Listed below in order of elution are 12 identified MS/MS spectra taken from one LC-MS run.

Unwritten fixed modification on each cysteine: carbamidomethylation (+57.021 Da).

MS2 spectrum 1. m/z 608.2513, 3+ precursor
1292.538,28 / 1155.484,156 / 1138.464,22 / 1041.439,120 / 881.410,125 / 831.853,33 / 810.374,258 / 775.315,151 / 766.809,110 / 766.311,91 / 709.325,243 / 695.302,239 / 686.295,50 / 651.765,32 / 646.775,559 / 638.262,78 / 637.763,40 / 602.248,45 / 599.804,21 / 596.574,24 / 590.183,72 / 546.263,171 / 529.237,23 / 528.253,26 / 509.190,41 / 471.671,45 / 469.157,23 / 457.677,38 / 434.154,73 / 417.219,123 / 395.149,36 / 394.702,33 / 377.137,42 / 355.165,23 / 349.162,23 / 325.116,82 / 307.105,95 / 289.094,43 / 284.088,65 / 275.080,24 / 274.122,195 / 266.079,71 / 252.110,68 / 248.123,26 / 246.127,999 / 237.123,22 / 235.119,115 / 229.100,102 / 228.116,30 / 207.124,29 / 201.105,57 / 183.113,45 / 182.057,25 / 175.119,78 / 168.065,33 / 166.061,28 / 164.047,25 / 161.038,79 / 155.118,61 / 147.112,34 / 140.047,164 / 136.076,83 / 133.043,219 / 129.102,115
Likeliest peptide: CICPHNCATYENQR
Posterior probability: 0.99
Assigned peaks:
175.119	y1
417.219	y3
546.263	y4
709.325	y5
355.165	y5++
810.374	y6
881.410	y7
1041.439	y8
1155.484	y9
1292.538	y10
646.775	y10++
695.302	y11++
775.315	y12++
831.853	y13++
274.122	b2
434.154	b3
471.671	b7++
528.253	y4-H2O
529.237	y4-NH3
1138.464	y9-NH3
637.763	y10-H2O++
638.262	y10-NH3++
686.295	y11-H2O++
766.311	y12-H2O++
766.809	y12-NH3++
133.043	a1
246.127	a2
602.248	parent-H2O+++
207.124	int PH-CO
235.119	int PH
252.110	int HN
275.080	int NC
349.162	int PHN
395.149	int CPH
509.190	int CPHN
136.076	imm. Y

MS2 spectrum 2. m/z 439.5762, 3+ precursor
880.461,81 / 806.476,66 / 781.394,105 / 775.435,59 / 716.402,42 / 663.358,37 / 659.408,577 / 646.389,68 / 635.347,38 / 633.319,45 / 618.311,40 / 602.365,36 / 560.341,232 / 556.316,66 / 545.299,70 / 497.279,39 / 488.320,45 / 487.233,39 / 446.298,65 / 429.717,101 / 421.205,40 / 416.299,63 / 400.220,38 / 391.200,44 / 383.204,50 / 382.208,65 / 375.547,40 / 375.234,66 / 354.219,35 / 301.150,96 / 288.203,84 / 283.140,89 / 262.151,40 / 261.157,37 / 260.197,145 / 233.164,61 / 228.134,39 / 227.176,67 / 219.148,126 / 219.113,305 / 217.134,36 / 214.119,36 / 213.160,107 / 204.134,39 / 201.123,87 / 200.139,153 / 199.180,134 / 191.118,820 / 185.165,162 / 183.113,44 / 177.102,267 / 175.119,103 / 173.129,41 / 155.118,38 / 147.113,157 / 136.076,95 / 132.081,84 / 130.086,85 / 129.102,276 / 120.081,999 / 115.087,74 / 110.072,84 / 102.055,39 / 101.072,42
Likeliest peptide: NLADKESALLSR
Posterior probability: 0.90
Assigned peaks:
175.119	y1
262.151	y2
375.234	y3
488.320	y4
646.389	y6
775.435	y7
545.299	y10++
228.134	b2
200.139	a2
102.055	imm. E

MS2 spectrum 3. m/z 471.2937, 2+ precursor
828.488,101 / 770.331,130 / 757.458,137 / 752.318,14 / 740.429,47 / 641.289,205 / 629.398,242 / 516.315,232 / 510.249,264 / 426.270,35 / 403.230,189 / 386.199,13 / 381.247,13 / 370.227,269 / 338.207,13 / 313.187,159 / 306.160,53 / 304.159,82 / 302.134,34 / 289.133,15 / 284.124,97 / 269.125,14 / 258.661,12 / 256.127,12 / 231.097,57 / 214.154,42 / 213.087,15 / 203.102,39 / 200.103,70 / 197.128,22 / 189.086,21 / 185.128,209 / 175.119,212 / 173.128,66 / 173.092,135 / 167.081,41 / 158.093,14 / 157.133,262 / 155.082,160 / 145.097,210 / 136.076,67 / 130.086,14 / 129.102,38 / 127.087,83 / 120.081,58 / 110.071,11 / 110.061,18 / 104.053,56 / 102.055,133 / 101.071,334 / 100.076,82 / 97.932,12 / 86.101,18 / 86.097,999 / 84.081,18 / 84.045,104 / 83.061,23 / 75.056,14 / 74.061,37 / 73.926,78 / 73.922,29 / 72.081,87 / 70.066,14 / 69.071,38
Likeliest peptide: IAQLIVER
Posterior probability: 0.99
Assigned peaks:
175.119	y1
304.159	y2
403.230	y3
516.315	y4
258.661	y4++
629.398	y5
757.458	y6
828.488	y7
185.128	b2
313.187	b3
426.270	b4
158.093	y1-NH3
386.199	y3-NH3
740.429	y6-NH3
370.227	y6-H2O++
157.133	a2
200.103	int AQ
72.081	imm. V
84.045	imm. E-H2O
86.097	imm. L/I
101.071	imm. Q
102.055	imm. E

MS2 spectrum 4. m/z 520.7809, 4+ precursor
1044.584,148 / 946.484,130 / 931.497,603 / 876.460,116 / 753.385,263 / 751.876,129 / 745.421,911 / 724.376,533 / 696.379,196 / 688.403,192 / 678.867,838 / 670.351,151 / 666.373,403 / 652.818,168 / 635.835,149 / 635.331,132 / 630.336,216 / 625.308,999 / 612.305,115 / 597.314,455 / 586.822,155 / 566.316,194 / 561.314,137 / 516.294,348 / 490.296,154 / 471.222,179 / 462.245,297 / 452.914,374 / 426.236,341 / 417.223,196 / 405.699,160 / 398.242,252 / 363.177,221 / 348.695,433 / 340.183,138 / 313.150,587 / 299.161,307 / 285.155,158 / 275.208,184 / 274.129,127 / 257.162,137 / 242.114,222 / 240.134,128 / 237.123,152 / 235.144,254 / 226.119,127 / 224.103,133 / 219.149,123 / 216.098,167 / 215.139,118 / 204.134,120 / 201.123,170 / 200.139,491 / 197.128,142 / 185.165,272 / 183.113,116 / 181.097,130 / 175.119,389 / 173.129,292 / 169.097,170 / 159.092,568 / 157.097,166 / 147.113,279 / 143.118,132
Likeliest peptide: GPHAVYVPSGALWGGENIKK
Posterior probability: 0.99
Assigned peaks:
147.113	y1
275.208	y2
688.403	y6
745.421	y7
931.497	y8
1044.584	y9
586.822	y11++
630.336	y12++
678.867	y13++
452.914	y13+++
363.177	b4
462.245	b5
625.308	b6
724.376	b7
670.351	y13-NH3++
274.129	b3-H2O
597.314	a6
696.379	a7
197.128	int VP
216.098	int SGA
224.103	int PSG-H2O
242.114	int PSG
313.150	int PSGA
426.236	int PSGAL
159.092	imm. W

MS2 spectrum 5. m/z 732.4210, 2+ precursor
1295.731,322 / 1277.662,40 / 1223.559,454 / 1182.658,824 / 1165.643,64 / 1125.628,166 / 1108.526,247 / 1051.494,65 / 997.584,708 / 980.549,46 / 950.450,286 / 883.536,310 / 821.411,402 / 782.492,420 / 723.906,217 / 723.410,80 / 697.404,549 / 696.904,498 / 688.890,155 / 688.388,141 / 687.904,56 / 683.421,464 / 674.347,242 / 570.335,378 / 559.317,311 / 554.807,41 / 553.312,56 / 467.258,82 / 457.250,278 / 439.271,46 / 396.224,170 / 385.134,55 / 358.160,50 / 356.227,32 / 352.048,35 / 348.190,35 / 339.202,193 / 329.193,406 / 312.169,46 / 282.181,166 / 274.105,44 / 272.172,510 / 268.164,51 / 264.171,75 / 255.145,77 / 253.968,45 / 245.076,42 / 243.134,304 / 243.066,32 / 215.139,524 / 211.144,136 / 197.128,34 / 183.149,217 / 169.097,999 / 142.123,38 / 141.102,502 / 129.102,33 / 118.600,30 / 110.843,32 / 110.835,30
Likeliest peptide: APLGQNTVLLQGPR
Posterior probability: 0.99
Assigned peaks:
272.172	y2
329.193	y3
457.250	y4
570.335	y5
683.421	y6
782.492	y7
883.536	y8
997.584	y9
1125.628	y10
1182.658	y11
1295.731	y12
696.904	y13++
169.097	b2
282.181	b3
339.202	b4
467.258	b5
255.145	y2-NH3
312.169	y3-NH3
553.312	y5-NH3
980.549	y9-NH3
554.807	y10-NH3++
1165.643	y11-NH3
687.904	y13-H2O++
688.388	y13-NH3++
264.171	b3-H2O
141.102	a2
723.410	parent-H2O++
723.906	parent-NH3++
183.149	int PL-CO
211.144	int PL
268.164	int PLG
396.224	int PLGQ
688.890	y13-NH3++ 13C
697.404	y13++ 13C

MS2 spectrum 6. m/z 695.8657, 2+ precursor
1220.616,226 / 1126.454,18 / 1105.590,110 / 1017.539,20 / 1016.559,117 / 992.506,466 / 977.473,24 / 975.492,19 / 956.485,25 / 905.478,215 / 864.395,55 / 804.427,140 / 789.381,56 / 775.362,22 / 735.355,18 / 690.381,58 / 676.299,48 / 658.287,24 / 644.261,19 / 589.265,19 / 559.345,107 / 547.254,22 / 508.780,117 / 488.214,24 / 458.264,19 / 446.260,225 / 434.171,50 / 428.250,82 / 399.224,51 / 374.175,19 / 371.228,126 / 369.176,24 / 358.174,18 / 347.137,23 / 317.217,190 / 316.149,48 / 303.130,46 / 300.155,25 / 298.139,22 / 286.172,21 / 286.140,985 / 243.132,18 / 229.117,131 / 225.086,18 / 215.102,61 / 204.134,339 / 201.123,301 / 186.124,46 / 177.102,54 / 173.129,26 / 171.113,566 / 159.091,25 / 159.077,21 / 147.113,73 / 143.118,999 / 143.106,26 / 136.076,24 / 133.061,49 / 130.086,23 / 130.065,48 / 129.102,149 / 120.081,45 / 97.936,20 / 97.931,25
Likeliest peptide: AVDLSTNMIEIGK
Posterior probability: 0.99
Assigned peaks:
147.113	y1
204.134	y2
317.217	y3
446.260	y4
559.345	y5
690.381	y6
804.427	y7
905.478	y8
992.506	y9
1105.590	y10
1220.616	y11
171.113	b2
286.140	b3
399.224	b4
129.102	y1-H2O
130.086	y1-NH3
186.124	y2-H2O
428.250	y4-H2O
143.118	a2
371.228	a4
173.129	int LS-CO
201.123	int LS
215.102	int VD
229.117	int DL
243.132	int IE
298.139	int DLS-H2O
300.155	int EIG
303.130	int STN
316.149	int DLS
347.137	int TNM
374.175	int MIE
434.171	int STNM
488.214	int NMIE

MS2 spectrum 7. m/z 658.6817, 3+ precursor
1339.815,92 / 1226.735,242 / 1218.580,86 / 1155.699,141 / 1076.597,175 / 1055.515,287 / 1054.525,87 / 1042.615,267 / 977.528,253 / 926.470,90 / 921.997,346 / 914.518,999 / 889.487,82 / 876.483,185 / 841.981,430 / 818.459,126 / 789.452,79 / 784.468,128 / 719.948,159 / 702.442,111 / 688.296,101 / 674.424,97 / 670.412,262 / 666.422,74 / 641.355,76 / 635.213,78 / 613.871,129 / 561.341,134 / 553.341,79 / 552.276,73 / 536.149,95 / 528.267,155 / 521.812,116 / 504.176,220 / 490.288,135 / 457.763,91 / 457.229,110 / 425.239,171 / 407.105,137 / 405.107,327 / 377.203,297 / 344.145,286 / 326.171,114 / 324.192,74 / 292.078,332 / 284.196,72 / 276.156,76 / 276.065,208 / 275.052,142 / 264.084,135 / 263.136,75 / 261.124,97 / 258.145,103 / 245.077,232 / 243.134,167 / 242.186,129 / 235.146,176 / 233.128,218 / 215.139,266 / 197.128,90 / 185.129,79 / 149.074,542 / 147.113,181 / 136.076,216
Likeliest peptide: MCDEVIALKPDLVITEK
Posterior probability: 0.99
Assigned peaks:
147.113	y1
276.156	y2
377.203	y3
490.288	y4
702.442	y6
914.518	y8
457.763	y8++
1042.615	y9
521.812	y9++
1155.699	y10
1226.735	y11
613.871	y11++
1339.815	y12
670.412	y12++
719.948	y13++
784.468	y14++
841.981	y15++
921.997	y16++
292.078	b2
407.105	b3
536.149	b4
635.213	b5
258.145	y2-H2O
264.084	a2
185.129	int IA
197.128	int IT-H2O
215.139	int IT
242.186	int LK
245.077	int DE
276.065	int CD
284.196	int VIA
326.171	int PDL
344.145	int DEV
405.107	int CDE
425.239	int PDLV
457.229	int DEVI
504.176	int CDEV

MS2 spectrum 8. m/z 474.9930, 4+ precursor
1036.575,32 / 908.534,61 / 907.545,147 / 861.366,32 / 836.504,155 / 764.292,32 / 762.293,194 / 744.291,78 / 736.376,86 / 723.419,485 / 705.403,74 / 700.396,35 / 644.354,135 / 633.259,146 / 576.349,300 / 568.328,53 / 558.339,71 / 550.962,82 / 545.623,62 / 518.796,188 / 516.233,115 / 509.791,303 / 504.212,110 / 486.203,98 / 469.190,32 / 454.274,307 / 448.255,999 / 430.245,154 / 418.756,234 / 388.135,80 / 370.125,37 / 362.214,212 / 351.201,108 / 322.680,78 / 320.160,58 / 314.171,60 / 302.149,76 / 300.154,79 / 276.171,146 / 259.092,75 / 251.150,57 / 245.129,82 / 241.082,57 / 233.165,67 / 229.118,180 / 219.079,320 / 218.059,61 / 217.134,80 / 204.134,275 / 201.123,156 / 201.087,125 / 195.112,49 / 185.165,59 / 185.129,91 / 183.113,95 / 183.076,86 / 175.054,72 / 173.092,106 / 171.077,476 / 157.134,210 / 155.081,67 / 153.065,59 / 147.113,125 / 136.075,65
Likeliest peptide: DMKEEEVEALFKPFGK
Posterior probability: 0.99
Assigned peaks:
147.113	y1
204.134	y2
351.201	y3
448.255	y4
576.349	y5
723.419	y6
362.214	y6++
836.504	y7
418.756	y7++
907.545	y8
454.274	y8++
1036.575	y9
518.796	y9++
568.328	y10++
550.962	y14+++
504.212	b4
633.259	b5
762.293	b6
861.366	b7
430.245	y4-H2O
509.791	y9-H2O++
486.203	b4-H2O
744.291	b6-H2O
219.079	a2
157.134	int AL-CO
173.092	int EA-CO
183.076	int EA-H2O
185.129	int AL
201.087	int EA
201.123	int EV-CO
217.134	int PF-CO
229.118	int EV
241.082	int EE-H2O
245.129	int PF
259.092	int EE
276.171	int FK
300.154	int VEA
302.149	int PFG
314.171	int EAL
370.125	int EEE-H2O
388.135	int EEE
516.233	int KEEE

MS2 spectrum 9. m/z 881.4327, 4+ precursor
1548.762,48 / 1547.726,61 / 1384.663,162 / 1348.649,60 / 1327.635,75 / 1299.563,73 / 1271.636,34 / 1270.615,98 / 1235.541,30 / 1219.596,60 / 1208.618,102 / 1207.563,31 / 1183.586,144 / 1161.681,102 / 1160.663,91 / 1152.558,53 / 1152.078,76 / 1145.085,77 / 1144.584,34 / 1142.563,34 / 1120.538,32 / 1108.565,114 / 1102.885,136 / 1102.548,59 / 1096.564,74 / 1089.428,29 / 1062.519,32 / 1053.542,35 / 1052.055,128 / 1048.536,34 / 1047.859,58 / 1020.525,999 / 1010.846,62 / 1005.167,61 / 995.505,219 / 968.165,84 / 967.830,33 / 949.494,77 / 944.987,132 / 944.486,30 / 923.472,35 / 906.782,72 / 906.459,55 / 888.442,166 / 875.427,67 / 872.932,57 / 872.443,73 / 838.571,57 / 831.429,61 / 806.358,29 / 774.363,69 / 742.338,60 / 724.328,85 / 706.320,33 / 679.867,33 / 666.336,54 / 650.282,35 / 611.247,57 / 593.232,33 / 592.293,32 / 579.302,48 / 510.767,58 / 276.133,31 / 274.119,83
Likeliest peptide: GCFQEALKEGDGQLTLNSLIEHYKELEGSEK
Posterior probability: 0.90
Assigned peaks:
1219.596	y10
1348.649	y11
831.429	y14++
888.442	y15++
944.987	y16++
995.505	y17++
1052.055	y18++
1144.584	y20++
906.459	y24+++
967.830	y26+++
1010.846	y27+++
1053.542	y28+++
1102.548	y29+++
806.358	b7
1235.541	b11
1152.558	b21++
774.363	y7-NH3
968.165	y26+++ 13C
1102.885	y29+++ 13C
1145.085	y20++ 13C

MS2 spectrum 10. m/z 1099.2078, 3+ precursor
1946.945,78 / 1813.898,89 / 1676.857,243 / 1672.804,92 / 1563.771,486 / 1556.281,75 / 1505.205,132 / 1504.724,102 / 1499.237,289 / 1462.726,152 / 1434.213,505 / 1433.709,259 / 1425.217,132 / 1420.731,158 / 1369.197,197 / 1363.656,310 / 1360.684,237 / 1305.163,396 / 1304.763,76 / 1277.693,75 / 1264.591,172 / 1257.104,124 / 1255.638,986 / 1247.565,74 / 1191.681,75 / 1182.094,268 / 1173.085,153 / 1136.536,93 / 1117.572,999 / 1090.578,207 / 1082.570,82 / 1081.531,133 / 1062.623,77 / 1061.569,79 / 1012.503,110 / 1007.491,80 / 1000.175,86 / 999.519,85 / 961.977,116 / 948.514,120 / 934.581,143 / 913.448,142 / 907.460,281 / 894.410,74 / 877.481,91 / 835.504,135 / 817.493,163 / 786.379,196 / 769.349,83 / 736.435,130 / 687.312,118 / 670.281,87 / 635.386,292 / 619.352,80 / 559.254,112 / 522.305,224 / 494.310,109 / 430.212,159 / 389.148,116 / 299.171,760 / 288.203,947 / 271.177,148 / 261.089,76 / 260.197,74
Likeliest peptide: NALMEQVFEPLTHLCQEHGLAFEVVDLR
Posterior probability: 0.90
Assigned peaks:
288.203	y2
877.481	y7
948.514	y8
1672.804	y14
961.977	y16++
1012.503	y17++
1117.572	y19++
1182.094	y20++
1255.638	y21++
1305.163	y22++
1369.197	y23++
1433.709	y24++
1499.237	y25++
299.171	b3
430.212	b4
559.254	b5
687.312	b6
786.379	b7
1504.724	b26++
1173.085	y20-H2O++
1360.684	y23-NH3++
670.281	b6-NH3
769.349	b7-NH3
271.177	a3
261.089	int ME
389.148	int MEQ
1434.213	y24++ 13C
Probable second peptide in the scan: VTLAHLTVVQELCDMDLLK/2 at m/z 1099.58, with y2 260.197, b5 522.305, y5 619.352, b6 635.386, b7 736.435, b8 835.504, y7 894.410, y8 1007.491, b10 1062.623, y9 1136.536, b11 1191.681, y10 1264.591, b12 1304.763, y11 1363.656, y12 1462.726, y13 1563.771, y14 1676.857

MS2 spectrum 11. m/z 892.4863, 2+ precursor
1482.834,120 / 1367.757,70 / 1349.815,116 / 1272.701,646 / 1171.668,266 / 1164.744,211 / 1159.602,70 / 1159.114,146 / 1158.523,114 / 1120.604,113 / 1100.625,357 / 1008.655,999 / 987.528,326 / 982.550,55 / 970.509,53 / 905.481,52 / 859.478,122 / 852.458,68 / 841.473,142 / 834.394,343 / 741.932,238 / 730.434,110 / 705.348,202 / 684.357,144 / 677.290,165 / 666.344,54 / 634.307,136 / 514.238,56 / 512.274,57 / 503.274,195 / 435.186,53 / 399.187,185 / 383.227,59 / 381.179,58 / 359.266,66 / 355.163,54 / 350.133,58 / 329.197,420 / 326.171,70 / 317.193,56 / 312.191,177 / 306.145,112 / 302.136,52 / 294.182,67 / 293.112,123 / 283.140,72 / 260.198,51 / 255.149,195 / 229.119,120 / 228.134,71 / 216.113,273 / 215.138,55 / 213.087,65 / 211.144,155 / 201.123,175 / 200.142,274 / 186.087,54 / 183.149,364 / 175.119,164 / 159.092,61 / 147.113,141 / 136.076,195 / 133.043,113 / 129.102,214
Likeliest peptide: VSDPITAIQELEEVLK
Posterior probability: 0.99
Assigned peaks:
147.113	y1
260.198	y2
359.266	y3
730.434	y6
859.478	y7
987.528	y8
1100.625	y9
1171.668	y10
1272.701	y11
1482.834	y13
741.932	y13++
302.136	b3
399.187	b4
512.274	b5
684.357	b7
129.102	y1-H2O
841.473	y7-H2O
970.509	y8-NH3
1367.757	y12-H2O
381.179	b4-H2O
666.344	b7-H2O
294.182	int PIT-H2O
312.191	int PIT
326.171	int DPI
383.227	int PITA

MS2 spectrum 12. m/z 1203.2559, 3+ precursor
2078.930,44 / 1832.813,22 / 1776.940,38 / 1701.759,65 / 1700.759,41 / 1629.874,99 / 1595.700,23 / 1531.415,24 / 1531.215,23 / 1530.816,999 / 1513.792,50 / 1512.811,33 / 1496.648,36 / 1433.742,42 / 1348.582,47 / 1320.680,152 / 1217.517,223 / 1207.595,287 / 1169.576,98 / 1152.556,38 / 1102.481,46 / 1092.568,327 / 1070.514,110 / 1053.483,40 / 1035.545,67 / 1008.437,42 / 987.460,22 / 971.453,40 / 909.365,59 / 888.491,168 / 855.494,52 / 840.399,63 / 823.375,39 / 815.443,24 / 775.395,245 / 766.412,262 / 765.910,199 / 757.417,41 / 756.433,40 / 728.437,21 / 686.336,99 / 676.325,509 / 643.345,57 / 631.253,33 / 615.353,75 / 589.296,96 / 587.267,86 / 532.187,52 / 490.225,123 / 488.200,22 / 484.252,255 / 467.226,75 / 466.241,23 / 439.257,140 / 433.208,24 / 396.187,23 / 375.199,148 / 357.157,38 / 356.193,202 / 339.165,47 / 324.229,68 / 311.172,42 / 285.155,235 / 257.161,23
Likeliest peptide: GNLAQPQMMVVSDVDDMFVPLLDGFLVSVDEAR
Posterior probability: 0.99
Assigned peaks:
375.199	y3
490.225	y4
589.296	y5
676.325	y6
775.395	y7
1035.545	y9
1092.568	y10
1207.595	y11
1320.680	y12
1530.816	y14
765.910	y14++
1629.874	y15
815.443	y15++
1776.940	y16
285.155	b3
356.193	b4
484.252	b5
840.399	b8
971.453	b9
1070.514	b10
1169.576	b11
1700.759	b16
1512.811	y14-H2O
1513.792	y14-NH3
339.165	b4-NH3
466.241	b5-H2O
467.226	b5-NH3
823.375	b8-NH3
1053.483	b10-NH3
1152.556	b11-NH3
257.161	a3
324.229	int PLL
357.157	int PQM
433.208	int LDGF
439.257	int PLLD
488.200	int PQMM
587.267	int PQMMV
643.345	int PLLDGF
686.336	int PQMMVV
766.412	y14++ 13C
1701.759	b16 13C

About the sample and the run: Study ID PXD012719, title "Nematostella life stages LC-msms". The biological source of the sample is Nematostella vectensis. The digesting enzyme was trypsin. Instrument = Q Exactive; fragmentation = HCD.